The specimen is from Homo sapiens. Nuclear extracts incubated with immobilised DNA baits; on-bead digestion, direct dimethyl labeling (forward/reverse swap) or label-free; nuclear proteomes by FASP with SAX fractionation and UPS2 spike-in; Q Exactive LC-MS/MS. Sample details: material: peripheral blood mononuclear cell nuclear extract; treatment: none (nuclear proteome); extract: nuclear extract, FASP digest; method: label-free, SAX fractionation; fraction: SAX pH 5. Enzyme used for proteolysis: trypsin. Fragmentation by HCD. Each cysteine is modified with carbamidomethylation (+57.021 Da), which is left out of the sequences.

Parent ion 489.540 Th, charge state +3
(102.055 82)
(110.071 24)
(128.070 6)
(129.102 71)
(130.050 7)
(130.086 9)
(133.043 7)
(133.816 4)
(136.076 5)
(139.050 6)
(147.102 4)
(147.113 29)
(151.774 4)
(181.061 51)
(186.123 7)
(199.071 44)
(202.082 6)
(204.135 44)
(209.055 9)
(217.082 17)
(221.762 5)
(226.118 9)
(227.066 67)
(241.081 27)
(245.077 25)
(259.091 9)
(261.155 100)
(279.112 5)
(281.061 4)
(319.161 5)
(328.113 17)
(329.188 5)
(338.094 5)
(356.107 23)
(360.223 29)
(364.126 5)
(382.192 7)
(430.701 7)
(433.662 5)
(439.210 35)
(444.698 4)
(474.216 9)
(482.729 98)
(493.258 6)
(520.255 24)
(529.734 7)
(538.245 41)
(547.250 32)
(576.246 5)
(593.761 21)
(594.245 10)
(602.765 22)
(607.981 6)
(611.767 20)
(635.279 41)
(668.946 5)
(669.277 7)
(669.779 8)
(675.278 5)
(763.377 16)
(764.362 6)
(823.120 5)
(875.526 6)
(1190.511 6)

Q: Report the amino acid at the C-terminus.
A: The residue is lysine (K).

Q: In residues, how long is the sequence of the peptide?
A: Length: 13 residues.

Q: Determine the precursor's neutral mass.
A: The value is 1465.598 Da, the product of (m/z − 1.00728) and 3.

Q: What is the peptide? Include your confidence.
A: EDEESNKDCVGGK (very strong, 99%)

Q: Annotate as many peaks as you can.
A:
a1: 102.055
y1-H2O: 129.102
y1-NH3: 130.086
imm. C(cam): 133.043
y1: 147.113
y2-H2O: 186.123
internal SN: 202.082
y2: 204.135
a2: 217.082
b2-H2O: 227.066
internal EE-H2O: 241.081
b2: 245.077
internal EE: 259.091
y3: 261.155
b3-H2O: 356.107
y4: 360.223
y7++: 382.192
y8-NH3++: 430.701
y8++: 439.210
y9-NH3++: 474.216
y9++: 482.729
y5: 520.255
y10-H2O++: 538.245
y10++: 547.250
y11-H2O++: 602.765
y11++: 611.767
y6: 635.279
y12++: 669.277
y12++ 13C: 669.779
y7: 763.377

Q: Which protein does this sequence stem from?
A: E3 ubiquitin-protein ligase TRIP12 (TRIP12, Q14669), residues 1403 to 1415.

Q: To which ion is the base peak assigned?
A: At m/z 261.155 the ion is y3, which denotes the last 3 residues (GGK), charge 1+.

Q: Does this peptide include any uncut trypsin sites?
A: After K7; 1 in total.